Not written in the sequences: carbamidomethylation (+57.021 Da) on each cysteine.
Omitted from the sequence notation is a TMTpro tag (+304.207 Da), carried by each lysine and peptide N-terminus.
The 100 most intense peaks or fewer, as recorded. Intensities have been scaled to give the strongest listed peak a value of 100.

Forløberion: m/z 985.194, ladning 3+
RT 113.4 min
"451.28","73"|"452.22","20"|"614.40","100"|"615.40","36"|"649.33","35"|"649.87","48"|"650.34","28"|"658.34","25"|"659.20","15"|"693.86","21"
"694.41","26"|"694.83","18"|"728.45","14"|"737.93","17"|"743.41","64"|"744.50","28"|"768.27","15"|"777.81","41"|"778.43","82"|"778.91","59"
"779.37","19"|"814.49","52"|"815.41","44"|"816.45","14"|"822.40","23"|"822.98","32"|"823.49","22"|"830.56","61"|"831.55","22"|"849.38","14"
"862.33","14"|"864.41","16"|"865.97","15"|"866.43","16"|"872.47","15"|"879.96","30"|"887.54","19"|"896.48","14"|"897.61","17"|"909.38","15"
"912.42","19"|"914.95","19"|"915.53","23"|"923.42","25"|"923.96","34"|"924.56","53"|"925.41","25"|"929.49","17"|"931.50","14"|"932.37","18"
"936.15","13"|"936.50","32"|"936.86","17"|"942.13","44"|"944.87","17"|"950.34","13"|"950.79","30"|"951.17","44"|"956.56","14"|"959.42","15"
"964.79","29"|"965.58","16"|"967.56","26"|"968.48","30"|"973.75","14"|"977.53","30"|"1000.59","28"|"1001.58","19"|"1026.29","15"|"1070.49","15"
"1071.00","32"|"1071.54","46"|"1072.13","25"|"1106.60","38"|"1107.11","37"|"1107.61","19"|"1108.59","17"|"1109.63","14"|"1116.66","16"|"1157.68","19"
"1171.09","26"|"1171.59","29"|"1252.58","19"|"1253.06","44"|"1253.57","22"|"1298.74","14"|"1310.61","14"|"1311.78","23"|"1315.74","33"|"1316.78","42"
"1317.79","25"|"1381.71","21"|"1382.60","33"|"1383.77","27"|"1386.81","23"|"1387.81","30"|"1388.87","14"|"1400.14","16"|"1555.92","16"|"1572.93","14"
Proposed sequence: LADLIGLDTVASVADSMYAEYK (0.99)
PTMs: only the fixed ones
Elemental formula: C120[13C]14H215N25[15N]4O42S
Calculated monoisotopic mass: 2952.5651 Da
Intensity explained: 33%
Bonds covered: 14 of 21
Protein match: 3-hydroxybutyryl-CoA dehydrogenase, 3-hydroxyacyl-CoA dehydrogenase (KY5_1386, A0A291Q4K8)
Position in protein: 234-255
Protein's organism: Streptomyces formicae
Precursor neutral mass: 2952.560 Da
Order not fixed by the main ion series: L1-I5, D8-V10, S12-V13
Ions assigned: 451.28 [y1]; 614.40 [y2]; 743.41 [y3]; 814.49 [y4]; 977.53 [y5]; 1108.59 [y6]; 1310.61 [y8]; 1381.71 [y9]; 830.56 [b5]; 887.54 [b6]; 1000.59 [b7]; 1315.74 [b10]; 1386.81 [b11]; 694.41 [b11(2+)]; 1572.93 [b13]; 822.98 [b14(2+)]; 879.96 [b15(2+)]; 923.96 [b16(2+)]; 1071.00 [b18(2+)]; 1171.09 [b20(2+)]; 728.45 [b12-18(2+)]; 452.22 [y1+i]; 615.40 [y2+i]; 744.50 [y3+i]; 831.55 [b5+i]; 1001.58 [b7+i]; 1109.63 [y6+i]

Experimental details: Sample source (organism): Streptomyces formicae. Conditions of this sample: material: whole-cell biomass; medium: SFM agar; time: 5 days growth. Peptides were generated by digestion with trypsin. These are CID spectra acquired on Orbitrap Eclipse. Fragments were measured at unit resolution, so match them within 0.5 m/z.